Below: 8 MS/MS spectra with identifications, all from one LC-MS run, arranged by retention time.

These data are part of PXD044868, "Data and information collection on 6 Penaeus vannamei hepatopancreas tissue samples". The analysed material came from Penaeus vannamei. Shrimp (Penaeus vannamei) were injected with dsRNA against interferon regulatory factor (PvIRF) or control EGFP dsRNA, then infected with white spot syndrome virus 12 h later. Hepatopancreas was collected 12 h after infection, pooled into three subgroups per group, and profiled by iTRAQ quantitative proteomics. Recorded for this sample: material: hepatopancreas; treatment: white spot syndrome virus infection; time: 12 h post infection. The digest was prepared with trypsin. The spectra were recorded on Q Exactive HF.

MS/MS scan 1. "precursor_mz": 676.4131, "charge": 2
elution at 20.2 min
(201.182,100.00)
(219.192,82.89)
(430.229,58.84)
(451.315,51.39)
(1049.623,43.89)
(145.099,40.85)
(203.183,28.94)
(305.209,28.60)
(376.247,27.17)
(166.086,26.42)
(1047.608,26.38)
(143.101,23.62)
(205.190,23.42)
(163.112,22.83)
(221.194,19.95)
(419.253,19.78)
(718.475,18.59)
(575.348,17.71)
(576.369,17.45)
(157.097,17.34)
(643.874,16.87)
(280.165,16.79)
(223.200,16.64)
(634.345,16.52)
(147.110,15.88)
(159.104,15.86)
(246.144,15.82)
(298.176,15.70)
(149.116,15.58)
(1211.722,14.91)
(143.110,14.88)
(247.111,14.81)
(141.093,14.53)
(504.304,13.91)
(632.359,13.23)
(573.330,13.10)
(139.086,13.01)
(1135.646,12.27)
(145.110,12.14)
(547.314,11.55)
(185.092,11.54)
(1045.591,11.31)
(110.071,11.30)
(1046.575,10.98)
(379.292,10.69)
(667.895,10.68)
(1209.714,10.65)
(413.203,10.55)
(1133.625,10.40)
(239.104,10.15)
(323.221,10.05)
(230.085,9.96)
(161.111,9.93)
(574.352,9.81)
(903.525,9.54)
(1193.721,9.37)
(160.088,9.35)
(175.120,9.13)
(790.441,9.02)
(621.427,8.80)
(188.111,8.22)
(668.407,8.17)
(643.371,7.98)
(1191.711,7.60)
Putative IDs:
1. (+304.21)-NQSPGIK(+304.21)	very likely
Molecular formula: C45[13C]14H102N16[15N]2O17
Calculated mass: 1350.8081 Da
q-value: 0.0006
From protein: Uncharacterized protein (C7M84_025518, A0A423TY10)
Measured neutral mass: 1350.812 Da
Peak identities:
451.32 → y(1)+
621.43 → y(3)+
718.48 → y(4)+
419.25 → b(1)+
547.31 → b(2)+
634.35 → b(3)+
667.90 → prec-NH3++

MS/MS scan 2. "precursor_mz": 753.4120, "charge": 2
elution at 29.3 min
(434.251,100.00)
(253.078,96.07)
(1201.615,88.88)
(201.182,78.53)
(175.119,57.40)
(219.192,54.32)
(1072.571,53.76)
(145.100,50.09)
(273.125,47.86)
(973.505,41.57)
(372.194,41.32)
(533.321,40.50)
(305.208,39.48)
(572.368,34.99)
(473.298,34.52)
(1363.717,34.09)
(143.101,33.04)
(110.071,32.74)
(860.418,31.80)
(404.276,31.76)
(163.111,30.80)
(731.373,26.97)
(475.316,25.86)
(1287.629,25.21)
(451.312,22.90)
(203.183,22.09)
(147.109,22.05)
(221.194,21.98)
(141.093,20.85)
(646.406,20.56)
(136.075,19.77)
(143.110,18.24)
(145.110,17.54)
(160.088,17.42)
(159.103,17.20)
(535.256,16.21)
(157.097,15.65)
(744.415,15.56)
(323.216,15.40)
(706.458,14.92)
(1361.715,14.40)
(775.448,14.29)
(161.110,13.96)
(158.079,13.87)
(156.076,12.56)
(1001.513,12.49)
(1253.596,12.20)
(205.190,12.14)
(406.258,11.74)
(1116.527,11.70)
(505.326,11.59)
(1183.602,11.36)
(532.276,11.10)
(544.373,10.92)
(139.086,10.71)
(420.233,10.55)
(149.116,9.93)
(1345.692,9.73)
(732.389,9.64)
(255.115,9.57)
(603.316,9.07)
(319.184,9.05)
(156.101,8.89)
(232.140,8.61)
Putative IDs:
1. (+304.21)-EVIEQAGNVSR	near certain
Molecular formula: C56[13C]7H108N19[15N]O22
Calculated mass: 1504.8152 Da
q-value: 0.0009
From protein: Cytokine receptor-like factor 3 (C7M84_012470, A0A3R7PF13)
Measured neutral mass: 1504.809 Da
Peak identities:
175.12 → y(1)+
532.28 → y(5)+
603.32 → y(6)+
731.37 → y(7)+
860.42 → y(8)+
973.51 → y(9)+
1072.57 → y(10)+
434.25 → b(1)+
533.32 → b(2)+
646.41 → b(3)+
775.45 → b(4)+
406.26 → a(1)+
505.33 → a(2)+
744.42 → prec-H2O++

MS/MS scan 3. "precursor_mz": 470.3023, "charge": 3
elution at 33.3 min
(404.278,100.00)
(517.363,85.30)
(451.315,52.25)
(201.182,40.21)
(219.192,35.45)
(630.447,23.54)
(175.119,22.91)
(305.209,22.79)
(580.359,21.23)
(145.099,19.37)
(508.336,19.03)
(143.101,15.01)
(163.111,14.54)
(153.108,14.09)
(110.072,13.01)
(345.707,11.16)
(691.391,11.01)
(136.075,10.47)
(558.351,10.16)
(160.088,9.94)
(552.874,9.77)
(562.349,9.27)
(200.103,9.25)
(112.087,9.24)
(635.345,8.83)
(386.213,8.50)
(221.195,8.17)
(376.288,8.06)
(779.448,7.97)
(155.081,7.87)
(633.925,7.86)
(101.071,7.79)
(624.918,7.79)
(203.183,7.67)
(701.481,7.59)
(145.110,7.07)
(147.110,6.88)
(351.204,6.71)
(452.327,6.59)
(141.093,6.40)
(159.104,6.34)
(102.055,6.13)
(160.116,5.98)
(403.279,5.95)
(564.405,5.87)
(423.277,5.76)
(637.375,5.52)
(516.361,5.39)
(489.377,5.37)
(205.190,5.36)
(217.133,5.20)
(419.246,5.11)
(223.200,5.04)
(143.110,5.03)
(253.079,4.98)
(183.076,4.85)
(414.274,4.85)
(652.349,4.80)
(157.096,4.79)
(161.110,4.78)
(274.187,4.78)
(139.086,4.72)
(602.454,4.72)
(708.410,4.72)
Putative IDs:
1. (+304.21)-VLIAQEK(+304.21)	near certain
Molecular formula: C50[13C]14H113N15[15N]2O17
Calculated mass: 1407.8911 Da
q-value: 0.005
From protein: DNA-directed RNA polymerase subunit beta (C7M84_004176, A0A3R7QFJ0)
Measured neutral mass: 1407.885 Da
Peak identities:
451.32 → y(1)+
580.36 → y(2)+
708.41 → y(3)+
779.45 → y(4)+
404.28 → b(1)+
517.36 → b(2)+
630.45 → b(3)+
701.48 → b(4)+
562.35 → y(2)-H2O+
691.39 → y(3)-NH3+
345.71 → y(3)-H2O++
376.29 → a(1)+
489.38 → a(2)+
602.45 → a(3)+
200.10 → internal-AQ
101.07 → immonium Q
102.06 → immonium E
305.21 → tag ion

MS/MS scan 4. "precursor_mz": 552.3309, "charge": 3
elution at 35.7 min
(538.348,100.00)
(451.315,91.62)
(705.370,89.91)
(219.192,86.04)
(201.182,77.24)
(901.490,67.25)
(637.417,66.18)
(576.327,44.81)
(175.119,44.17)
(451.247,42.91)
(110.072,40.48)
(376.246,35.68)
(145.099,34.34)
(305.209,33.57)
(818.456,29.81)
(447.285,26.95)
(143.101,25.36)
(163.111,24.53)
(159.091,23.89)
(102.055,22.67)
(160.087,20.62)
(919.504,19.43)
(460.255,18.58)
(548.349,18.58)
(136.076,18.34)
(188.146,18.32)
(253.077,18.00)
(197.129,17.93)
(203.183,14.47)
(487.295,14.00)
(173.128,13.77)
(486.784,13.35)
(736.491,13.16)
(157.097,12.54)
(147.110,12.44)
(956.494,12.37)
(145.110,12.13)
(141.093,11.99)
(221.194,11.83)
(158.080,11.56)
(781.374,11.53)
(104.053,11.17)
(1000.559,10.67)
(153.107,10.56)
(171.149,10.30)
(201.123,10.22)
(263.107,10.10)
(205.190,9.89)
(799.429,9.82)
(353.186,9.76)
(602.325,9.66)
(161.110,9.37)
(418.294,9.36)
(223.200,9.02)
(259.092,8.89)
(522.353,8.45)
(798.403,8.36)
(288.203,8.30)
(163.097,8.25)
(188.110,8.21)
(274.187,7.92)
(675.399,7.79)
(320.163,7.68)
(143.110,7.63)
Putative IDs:
1. (+304.21)-AAEELTVVSK(+304.21)	near certain
Molecular formula: C59[13C]14H127N17[15N]2O23
Calculated mass: 1653.9763 Da
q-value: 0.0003
From protein: Putative methylthioribose-1-phosphate isomerase-like (C7M84_010329, A0A3R7MWI3)
Measured neutral mass: 1653.971 Da
Peak identities:
451.32 → y(1)+
538.35 → y(2)+
637.42 → y(3)+
736.49 → y(4)+
376.25 → b(1)+
447.29 → b(2)+
576.33 → b(3)+
705.37 → b(4)+
818.46 → b(5)+
919.50 → b(6)+
901.49 → b(6)-H2O+
1000.56 → b(7)-H2O+
102.06 → immonium E
305.21 → tag ion

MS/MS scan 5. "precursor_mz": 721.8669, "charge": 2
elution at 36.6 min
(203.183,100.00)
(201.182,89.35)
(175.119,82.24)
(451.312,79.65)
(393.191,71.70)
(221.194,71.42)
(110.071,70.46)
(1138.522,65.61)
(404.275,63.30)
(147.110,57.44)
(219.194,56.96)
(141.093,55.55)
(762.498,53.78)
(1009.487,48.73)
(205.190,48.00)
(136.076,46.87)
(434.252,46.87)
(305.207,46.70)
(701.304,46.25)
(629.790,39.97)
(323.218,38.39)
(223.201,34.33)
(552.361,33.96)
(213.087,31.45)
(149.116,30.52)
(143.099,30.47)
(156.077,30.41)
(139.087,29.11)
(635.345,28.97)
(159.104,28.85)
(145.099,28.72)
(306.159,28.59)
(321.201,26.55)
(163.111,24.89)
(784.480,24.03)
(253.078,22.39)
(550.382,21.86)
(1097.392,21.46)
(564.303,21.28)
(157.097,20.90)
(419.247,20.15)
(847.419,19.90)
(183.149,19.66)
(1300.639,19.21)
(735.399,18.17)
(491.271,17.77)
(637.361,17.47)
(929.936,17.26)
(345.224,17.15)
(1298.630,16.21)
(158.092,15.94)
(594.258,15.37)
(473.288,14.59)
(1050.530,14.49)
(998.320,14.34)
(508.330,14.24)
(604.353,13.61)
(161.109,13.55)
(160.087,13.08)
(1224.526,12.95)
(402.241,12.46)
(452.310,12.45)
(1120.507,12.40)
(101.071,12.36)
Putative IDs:
1. (+304.21)-EGLMVTDSMR	near certain
Molecular formula: C52[13C]7H103N16[15N]O20S2
Calculated mass: 1441.7212 Da
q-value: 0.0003
From protein: Ras-related protein Rab (C7M84_003783, A0A3R7QFW0)
Measured neutral mass: 1441.719 Da
Peak identities:
175.12 → y(1)+
306.16 → y(2)+
393.19 → y(3)+
1009.49 → y(9)+
434.25 → b(1)+
491.27 → b(2)+
604.35 → b(3)+
735.40 → b(4)+
1050.53 → b(7)+
158.09 → y(1)-NH3+

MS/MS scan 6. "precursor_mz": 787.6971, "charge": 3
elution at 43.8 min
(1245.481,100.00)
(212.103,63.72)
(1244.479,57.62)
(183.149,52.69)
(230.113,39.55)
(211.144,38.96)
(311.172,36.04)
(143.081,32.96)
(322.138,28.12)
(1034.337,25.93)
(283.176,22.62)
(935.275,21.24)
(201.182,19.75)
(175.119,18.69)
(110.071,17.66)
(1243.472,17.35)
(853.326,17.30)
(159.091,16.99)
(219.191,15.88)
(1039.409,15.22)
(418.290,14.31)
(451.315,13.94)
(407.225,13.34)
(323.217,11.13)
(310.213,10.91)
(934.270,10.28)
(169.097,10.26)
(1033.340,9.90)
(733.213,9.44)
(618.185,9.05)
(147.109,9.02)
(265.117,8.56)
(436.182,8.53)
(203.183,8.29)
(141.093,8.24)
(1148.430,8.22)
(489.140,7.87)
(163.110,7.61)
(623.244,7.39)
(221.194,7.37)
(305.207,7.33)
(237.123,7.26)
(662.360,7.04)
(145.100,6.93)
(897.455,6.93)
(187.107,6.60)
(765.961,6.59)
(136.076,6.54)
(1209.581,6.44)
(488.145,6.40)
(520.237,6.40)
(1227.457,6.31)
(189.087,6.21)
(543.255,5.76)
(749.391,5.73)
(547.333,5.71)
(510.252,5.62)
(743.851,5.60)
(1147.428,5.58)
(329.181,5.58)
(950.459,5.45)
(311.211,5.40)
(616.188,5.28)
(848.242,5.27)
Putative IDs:
1. (+304.21)-LEDSSNSTAIWSMDESER	very likely
Molecular formula: C90[13C]7H153N26[15N]O39S
Calculated mass: 2360.0745 Da
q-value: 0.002
From protein: Peptidase M60 domain-containing protein (C7M84_018877, A0A423SGE8)
Measured neutral mass: 2360.069 Da
Peak identities:
175.12 → y(1)+
520.24 → y(4)+
853.33 → y(7)+
1039.41 → y(8)+
418.29 → b(1)+
547.33 → b(2)+
662.36 → b(3)+
749.39 → b(4)+
950.46 → b(6)+
1209.58 → b(9)+
159.09 → immonium W
305.21 → tag ion

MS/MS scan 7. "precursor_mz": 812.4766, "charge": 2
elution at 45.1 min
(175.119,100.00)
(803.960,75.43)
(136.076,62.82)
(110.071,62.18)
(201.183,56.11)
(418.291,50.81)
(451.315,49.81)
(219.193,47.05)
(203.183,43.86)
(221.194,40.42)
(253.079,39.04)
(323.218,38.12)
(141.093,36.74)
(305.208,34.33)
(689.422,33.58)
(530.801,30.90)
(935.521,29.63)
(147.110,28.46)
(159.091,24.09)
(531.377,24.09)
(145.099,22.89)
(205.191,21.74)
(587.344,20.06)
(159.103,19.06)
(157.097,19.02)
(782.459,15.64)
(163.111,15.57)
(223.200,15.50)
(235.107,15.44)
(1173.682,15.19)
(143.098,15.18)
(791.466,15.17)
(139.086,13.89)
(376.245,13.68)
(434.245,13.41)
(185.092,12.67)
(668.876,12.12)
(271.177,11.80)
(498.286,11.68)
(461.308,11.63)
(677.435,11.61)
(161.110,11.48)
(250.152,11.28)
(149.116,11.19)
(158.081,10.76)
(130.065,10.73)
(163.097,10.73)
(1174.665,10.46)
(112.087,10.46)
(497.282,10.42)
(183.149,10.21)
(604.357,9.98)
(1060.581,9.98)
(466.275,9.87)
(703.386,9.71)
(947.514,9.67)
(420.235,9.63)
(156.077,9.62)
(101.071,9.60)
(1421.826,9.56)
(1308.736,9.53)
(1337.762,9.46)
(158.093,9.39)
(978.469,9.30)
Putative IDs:
1. (+304.21)-RLDEELLYLR	near certain
Molecular formula: C66[13C]7H122N19[15N]O21
Calculated mass: 1622.9299 Da
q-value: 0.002
From protein: Large ribosomal subunit protein bL19m (C7M84_005423, A0A423THR7)
Measured neutral mass: 1622.939 Da
Peak identities:
175.12 → y(1)+
677.44 → y(5)+
935.52 → y(7)+
689.42 → b(3)+
947.51 → b(5)+
530.80 → b(6)++
1173.68 → b(7)+
587.34 → b(7)++
668.88 → b(8)++
158.09 → y(1)-NH3+
271.18 → y(2)-NH3+
434.25 → y(3)-NH3+
803.96 → prec-NH3++
112.09 → immonium R-NH3
136.08 → immonium Y

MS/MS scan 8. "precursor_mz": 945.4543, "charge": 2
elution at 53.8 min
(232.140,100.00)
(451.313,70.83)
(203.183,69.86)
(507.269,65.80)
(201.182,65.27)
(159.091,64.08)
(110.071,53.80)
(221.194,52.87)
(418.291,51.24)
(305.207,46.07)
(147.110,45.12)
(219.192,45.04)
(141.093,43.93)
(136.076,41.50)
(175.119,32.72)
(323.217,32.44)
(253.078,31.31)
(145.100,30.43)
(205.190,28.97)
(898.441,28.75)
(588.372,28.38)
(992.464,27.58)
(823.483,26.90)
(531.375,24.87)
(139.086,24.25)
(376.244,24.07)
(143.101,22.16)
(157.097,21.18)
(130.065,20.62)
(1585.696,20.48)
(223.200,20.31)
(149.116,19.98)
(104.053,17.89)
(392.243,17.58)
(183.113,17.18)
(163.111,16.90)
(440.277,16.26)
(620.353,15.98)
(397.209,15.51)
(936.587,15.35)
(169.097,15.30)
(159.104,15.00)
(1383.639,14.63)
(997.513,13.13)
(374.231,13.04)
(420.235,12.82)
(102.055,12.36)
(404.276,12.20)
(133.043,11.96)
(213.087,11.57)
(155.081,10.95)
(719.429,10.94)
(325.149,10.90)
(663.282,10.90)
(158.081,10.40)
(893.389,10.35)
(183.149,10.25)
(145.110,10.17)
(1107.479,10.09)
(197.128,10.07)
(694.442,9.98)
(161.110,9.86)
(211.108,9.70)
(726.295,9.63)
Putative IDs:
1. (+304.21)-SDLYDVVMGC(+57.02)VDGR	near certain
Molecular formula: C72[13C]7H128N21[15N]O27S2
Calculated mass: 1888.8966 Da
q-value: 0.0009
From protein: Trifunctional purine biosynthetic protein adenosine-3 (C7M84_021572, A0A423U8N9)
Measured neutral mass: 1888.894 Da
Peak identities:
175.12 → y(1)+
232.14 → y(2)+
663.28 → y(6)+
893.39 → y(8)+
992.46 → y(9)+
1107.48 → y(10)+
1383.64 → y(12)+
392.24 → b(1)+
507.27 → b(2)+
620.35 → b(3)+
898.44 → b(5)+
997.51 → b(6)+
104.05 → immonium M
133.04 → immonium C(cam)
136.08 → immonium Y